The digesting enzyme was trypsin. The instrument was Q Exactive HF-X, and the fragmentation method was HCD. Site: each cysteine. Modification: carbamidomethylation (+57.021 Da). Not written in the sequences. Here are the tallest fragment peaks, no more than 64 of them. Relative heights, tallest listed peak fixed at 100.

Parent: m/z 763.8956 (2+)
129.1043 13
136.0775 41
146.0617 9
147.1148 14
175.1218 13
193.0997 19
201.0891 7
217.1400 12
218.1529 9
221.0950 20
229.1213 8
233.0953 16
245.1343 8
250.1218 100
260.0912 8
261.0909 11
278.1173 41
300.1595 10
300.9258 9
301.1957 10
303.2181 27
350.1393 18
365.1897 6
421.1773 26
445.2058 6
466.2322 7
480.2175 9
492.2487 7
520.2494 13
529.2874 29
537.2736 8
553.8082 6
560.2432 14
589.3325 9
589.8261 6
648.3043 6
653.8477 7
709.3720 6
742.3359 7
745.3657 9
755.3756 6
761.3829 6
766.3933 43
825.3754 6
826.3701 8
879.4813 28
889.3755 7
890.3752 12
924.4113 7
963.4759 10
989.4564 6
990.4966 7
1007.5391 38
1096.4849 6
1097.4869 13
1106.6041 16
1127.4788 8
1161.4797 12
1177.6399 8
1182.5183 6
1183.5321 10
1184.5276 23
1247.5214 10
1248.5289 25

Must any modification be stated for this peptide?
Modifications to report: none.

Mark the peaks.
m/z 136.0775: imm Y
m/z 175.1218: y1
m/z 193.0997: a2
m/z 221.0950: b2
m/z 300.1595: int. EAV
m/z 303.2181: y2
m/z 350.1393: b3
m/z 421.1773: b4
m/z 492.2487: a5
m/z 520.2494: b5
m/z 553.8082: y9^2+
m/z 589.3325: y10^2+
m/z 648.3043: b6
m/z 653.8477: y11^2+
m/z 709.3720: y5
m/z 755.3756: prec-17^2+
m/z 766.3933: y6
m/z 879.4813: y7
m/z 963.4759: b9-18
m/z 1007.5391: y8
m/z 1106.6041: y9
m/z 1177.6399: y10

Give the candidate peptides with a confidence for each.
1) GYEAVQLGYQDKR (99%)